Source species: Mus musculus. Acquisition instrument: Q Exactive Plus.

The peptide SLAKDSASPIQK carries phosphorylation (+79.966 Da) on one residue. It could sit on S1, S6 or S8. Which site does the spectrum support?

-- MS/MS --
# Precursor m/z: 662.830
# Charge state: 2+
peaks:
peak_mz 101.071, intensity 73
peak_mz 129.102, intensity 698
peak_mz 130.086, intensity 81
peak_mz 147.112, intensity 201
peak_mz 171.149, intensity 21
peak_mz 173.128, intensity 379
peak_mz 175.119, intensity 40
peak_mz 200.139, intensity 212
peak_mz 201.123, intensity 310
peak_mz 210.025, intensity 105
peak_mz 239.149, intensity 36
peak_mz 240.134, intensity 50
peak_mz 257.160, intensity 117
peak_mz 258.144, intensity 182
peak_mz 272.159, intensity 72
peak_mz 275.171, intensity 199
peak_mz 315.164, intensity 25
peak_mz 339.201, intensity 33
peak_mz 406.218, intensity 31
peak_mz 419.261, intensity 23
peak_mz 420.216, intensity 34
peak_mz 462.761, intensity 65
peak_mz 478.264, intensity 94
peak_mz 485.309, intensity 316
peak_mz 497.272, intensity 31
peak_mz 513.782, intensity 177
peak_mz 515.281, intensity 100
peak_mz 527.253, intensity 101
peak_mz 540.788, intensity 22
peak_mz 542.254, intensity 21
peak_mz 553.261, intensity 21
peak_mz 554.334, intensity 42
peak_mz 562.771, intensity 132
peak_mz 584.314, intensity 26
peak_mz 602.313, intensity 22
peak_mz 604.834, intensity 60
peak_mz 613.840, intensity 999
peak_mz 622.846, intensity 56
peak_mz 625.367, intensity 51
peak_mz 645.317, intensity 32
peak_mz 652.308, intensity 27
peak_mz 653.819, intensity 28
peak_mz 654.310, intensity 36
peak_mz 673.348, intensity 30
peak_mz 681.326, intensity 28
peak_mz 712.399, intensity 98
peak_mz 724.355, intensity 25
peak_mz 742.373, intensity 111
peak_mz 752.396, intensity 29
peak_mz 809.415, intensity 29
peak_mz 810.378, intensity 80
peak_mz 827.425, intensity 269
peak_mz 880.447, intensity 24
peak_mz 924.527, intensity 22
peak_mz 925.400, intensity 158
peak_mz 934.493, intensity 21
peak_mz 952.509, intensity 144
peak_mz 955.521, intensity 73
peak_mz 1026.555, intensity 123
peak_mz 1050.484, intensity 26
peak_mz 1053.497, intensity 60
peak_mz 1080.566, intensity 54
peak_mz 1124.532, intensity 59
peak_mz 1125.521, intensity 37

S8 is the modified position, so the peptide reads SLAKDSAS(+79.97)PIQK. When tested against b6 at 602.313, y5 at 652.308 and b7 at 673.348, the placement at S8 holds and the placement at S6 does not. Localization to S8 is in line with b2 at 201.123, y10++ at 562.771 and y8 at 925.400; localization to S1 is not.

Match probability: 99%
Ion assignments:
  613.840 prec-H3PO4++
  129.102 y1-H2O
  173.128 a2
  485.309 y4
  201.123 b2
  827.425 y8-H3PO4
  200.139 internal AK
  147.112 y1
  275.171 y2
  258.144 y2-NH3
  513.782 y10-H3PO4++
  925.400 y8
  952.509 b10-H3PO4
  562.771 y10++
  1026.555 y10-H3PO4
  257.160 y2-H2O
  742.373 b8-H3PO4
  527.253 y9++
  515.281 b5
  712.399 y7-H3PO4
  478.264 y9-H3PO4++
  130.086 y1-NH3
  810.378 y7
  955.521 y9-H3PO4
  101.071 immonium Q
  272.159 b3
  1053.497 y9
  1124.532 y10
  1080.566 b11-H3PO4
  625.367 y6-H3PO4
  554.334 y5-H3PO4
  1125.521 y10 isotope
  654.310 prec-NH3++
  420.216 b9-H3PO4++
  339.201 internal PIQ
  497.272 b5-H2O
  673.348 b7
  653.819 prec-H2O++
  652.308 y5
  1050.484 b10
  315.164 internal AKD
  602.313 b6
  540.788 b11-H3PO4++